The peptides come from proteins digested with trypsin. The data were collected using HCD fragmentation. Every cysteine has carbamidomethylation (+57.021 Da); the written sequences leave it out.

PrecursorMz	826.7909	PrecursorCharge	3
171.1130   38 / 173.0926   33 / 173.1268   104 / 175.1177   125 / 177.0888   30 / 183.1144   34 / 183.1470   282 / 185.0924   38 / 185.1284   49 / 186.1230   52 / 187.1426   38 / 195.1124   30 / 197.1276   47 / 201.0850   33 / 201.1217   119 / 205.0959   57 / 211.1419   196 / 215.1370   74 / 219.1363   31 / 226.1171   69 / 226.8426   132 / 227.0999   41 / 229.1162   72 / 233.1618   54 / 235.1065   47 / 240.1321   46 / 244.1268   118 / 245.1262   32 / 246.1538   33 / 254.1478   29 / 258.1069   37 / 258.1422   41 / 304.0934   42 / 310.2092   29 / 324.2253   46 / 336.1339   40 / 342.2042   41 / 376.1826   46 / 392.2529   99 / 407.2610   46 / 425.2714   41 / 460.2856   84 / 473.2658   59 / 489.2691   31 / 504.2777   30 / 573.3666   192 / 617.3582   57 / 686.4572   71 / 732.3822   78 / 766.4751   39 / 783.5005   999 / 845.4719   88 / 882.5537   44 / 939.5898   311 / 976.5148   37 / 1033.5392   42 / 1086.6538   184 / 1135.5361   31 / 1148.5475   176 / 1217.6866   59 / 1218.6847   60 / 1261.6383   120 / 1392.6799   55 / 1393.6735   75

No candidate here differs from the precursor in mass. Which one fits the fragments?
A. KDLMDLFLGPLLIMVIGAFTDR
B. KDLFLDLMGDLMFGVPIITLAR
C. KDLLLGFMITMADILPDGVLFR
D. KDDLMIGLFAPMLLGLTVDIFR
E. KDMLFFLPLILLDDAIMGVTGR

Answer: B

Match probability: 99%
Marked peaks: y7+ at 783.5005, y9+ at 939.5898, PI-CO internal at 183.1470, PI internal at 211.1419, y5+ at 573.3666, y10+ at 1086.6538, b10+ at 1148.5475, y1+ at 175.1177, b11+ at 1261.6383, DL-CO internal at 201.1217, b2+ at 244.1268, y7++ at 392.2529, b7+ at 845.4719, y4+ at 460.2856, b6+ at 732.3822, b12+ isotope at 1393.6735, IT internal at 215.1370, DL internal at 229.1162, y6+ at 686.4572, b2-H2O+ at 226.1171, y11+ isotope at 1218.6847, y11+ at 1217.6866, b5+ at 617.3582, FG internal at 205.0959, b12+ at 1392.6799, LA internal at 185.1284, VP internal at 197.1276, PII internal at 324.2253, DLF internal at 376.1826, y8+ at 882.5537, MGD internal at 304.0934, b9+ at 1033.5392, y3-NH3+ at 342.2042, b2-NH3+ at 227.0999, PIIT internal at 425.2714, MFG internal at 336.1339, y7-NH3+ at 766.4751, IT-CO internal at 187.1426, b8+ at 976.5148, y2+ at 246.1538, DLFL internal at 489.2691, b4+ at 504.2777, VPI internal at 310.2092, GVP internal at 254.1478